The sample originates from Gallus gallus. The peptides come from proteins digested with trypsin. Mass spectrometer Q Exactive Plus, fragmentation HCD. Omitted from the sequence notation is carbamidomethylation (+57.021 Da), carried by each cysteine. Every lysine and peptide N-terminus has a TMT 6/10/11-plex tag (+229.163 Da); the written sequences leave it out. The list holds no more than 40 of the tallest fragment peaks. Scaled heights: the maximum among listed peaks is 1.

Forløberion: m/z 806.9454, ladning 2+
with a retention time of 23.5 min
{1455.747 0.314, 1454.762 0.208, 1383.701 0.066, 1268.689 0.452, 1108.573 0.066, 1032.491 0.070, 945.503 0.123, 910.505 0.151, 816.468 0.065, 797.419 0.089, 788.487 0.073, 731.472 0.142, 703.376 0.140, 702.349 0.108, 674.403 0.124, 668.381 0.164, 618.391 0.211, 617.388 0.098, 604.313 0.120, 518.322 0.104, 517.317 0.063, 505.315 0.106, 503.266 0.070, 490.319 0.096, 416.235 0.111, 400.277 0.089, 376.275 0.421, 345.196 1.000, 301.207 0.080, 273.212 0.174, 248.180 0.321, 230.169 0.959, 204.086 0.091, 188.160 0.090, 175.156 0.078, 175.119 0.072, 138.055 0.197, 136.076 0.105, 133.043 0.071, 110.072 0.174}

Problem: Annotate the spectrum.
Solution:
* 376.28 = y1+ +K
* 505.32 = y2+ +E
* 668.38 = y3+ +Y
* 797.42 = y4+ +E
* 910.51 = y5+ +L
* 1268.69 = y9+
* 345.20 = b1+ +N[+0.9840]
* 416.24 = b2+ +A
* 503.27 = b3+ +S
* 604.31 = b4+ +T
* 703.38 = b5+ +V
* 816.47 = b6+ +L
* 945.50 = b7+ +E
* 1108.57 = b8+ +Y
* 136.08 = imm(Y)
* 230.17 = cleaved tag

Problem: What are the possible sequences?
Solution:
  N[+0.9840]ASTVLEYEK | near certain, 99%